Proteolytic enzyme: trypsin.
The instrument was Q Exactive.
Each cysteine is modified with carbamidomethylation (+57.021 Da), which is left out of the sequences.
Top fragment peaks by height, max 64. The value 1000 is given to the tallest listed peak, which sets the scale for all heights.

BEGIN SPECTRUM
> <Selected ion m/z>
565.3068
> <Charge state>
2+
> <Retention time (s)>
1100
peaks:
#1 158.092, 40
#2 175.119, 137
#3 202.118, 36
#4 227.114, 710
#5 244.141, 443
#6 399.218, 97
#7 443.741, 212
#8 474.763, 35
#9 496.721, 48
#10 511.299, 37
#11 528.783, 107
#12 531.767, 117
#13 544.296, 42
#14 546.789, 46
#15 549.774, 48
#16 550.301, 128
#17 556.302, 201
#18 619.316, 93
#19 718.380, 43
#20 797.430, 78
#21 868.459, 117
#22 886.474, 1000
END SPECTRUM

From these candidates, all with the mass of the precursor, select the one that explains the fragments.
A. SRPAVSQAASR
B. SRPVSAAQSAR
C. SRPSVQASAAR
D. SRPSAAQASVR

Answer: A

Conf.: 0.99
Fragment matches: 158.092 [y1-NH3]; 175.119 [y1]; 227.114 [b2-NH3]; 244.141 [b2]; 399.218 [b8++]; 443.741 [y9++]; 511.299 [b5]; 556.302 [prec-H2O++]; 619.316 [y6]; 718.380 [y7]; 797.430 [b8]; 868.459 [b9]; 886.474 [y9]